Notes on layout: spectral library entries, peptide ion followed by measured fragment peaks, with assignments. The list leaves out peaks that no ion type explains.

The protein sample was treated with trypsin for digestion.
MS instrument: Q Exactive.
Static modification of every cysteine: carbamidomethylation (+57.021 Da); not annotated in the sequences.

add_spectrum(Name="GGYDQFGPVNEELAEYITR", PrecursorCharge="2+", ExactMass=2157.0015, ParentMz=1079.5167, peak_list=[(175.118, 28, "y1"), (244.091, 22, "internal-DQ"), (276.165, 9, "y2"), (389.248, 4, "y3"), (407.152, 4, "internal-YDQ"), (521.196, 8, "b5"), (552.311, 28, "y4"), (681.353, 15, "y5"), (752.387, 30, "y6"), (865.476, 16, "y7"), (994.519, 14, "y8"), (1123.557, 20, "y9"), (1237.595, 53, "y10"), (1433.716, 56, "y12"), (1490.737, 100, "y13"), (1637.805, 64, "y14")])
Confidence: 0.90

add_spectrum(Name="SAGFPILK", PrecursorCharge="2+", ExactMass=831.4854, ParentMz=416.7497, peak_list=[(147.112, 10, "y1"), (159.075, 46, "b2"), (183.148, 22, "internal-PI-CO"), (211.143, 24, "internal-PI"), (216.096, 11, "b3"), (260.195, 30, "y2"), (302.148, 19, "internal-GFP"), (324.225, 10, "internal-PIL"), (470.330, 83, "y4"), (617.400, 5, "y5"), (674.419, 100, "y6"), (745.455, 9, "y7")])
Confidence: 0.99

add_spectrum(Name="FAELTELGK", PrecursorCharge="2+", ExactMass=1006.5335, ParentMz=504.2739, peak_list=[(147.112, 15, "y1"), (191.117, 100, "a2"), (204.133, 29, "y2"), (215.138, 6, "internal-LT"), (219.111, 55, "b2"), (317.216, 21, "y3"), (348.152, 16, "b3"), (446.258, 4, "y4"), (547.304, 39, "y5"), (660.389, 36, "y6"), (771.420, 23, "y7-H2O"), (789.431, 88, "y7"), (860.466, 42, "y8")])
Confidence: 0.99